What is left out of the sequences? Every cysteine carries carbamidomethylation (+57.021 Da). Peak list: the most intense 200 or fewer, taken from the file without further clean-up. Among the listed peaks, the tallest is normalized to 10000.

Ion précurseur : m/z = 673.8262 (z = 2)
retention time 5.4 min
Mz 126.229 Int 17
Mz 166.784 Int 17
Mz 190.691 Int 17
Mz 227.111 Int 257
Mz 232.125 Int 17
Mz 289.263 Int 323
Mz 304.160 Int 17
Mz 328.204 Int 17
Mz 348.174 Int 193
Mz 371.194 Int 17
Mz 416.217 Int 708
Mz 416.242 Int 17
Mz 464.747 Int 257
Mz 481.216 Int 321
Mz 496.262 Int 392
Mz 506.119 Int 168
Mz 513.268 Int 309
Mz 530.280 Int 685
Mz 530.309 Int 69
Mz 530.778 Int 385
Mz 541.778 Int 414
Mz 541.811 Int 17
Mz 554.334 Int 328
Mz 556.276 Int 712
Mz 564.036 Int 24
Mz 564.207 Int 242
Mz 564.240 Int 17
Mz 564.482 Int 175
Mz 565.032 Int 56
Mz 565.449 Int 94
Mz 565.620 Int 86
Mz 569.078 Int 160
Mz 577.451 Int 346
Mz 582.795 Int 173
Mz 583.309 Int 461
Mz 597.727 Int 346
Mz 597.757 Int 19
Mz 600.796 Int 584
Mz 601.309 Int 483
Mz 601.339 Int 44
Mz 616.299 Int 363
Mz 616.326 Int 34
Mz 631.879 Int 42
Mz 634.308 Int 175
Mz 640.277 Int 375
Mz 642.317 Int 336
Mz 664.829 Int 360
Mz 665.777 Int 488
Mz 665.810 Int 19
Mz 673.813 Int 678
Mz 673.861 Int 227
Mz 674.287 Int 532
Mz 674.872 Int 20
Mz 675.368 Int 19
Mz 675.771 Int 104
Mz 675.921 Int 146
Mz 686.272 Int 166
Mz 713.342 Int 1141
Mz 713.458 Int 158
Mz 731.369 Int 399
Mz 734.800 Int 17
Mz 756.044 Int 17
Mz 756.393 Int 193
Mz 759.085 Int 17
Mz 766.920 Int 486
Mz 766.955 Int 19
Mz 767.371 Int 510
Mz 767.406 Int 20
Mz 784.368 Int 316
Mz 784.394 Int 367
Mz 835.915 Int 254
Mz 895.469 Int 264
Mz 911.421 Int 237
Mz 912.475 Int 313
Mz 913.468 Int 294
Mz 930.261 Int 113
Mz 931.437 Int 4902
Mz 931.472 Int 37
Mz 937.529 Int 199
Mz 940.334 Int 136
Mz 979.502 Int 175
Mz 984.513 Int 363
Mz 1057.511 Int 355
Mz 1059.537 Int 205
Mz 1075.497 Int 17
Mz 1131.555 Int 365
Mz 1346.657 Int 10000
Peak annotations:
m/z 634.308: y(6)
m/z 931.437: y(9) +PEA
m/z 1059.537: y(10) +K
m/z 530.280: y(10)++
m/z 416.217: b(4)
m/z 513.268: b(5) +P
m/z 642.317: b(6) +E
m/z 713.342: b(7) +A
m/z 464.747: b(9)++ +KS
m/z 1057.511: b(10) +E
m/z 616.299: y(6)-H2O
m/z 348.174: b(7)-H2O++
m/z 556.276: b(11)-NH3++
m/z 664.829: precursor-H2O++
m/z 1346.657: precursor
m/z 530.778: y(10)++ isotope
Sequences that fit: {"SEAKPEAKSEAAE": "near certain, 99%"}
Formula: C55H91N15O24
Calculated monoisotopic mass: 1345.6361 Da
Precursor mass error: +1.3 ppm
Explained intensity: 60%
Backbone bonds with an ion: 7 of 12
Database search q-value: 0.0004
Neutral mass: 1345.638 Da
Order taken from the database: S1-A3, K8-S9, A11-E13

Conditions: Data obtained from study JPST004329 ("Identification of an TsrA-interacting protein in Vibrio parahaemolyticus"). The study asks how the small protein TsrA represses the type III secretion system 2 regulator VtrB in Vibrio parahaemolyticus. His-tagged TsrA on Ni-NTA beads was incubated with bacterial lysate, and a co-purifying band of about 17 kDa was cut from an SDS-PAGE gel and identified by LC-MS/MS. Conditions of this sample: organism: Vibrio parahaemolyticus; strain: RIMD2210633. Peptides were produced with trypsin as the protease.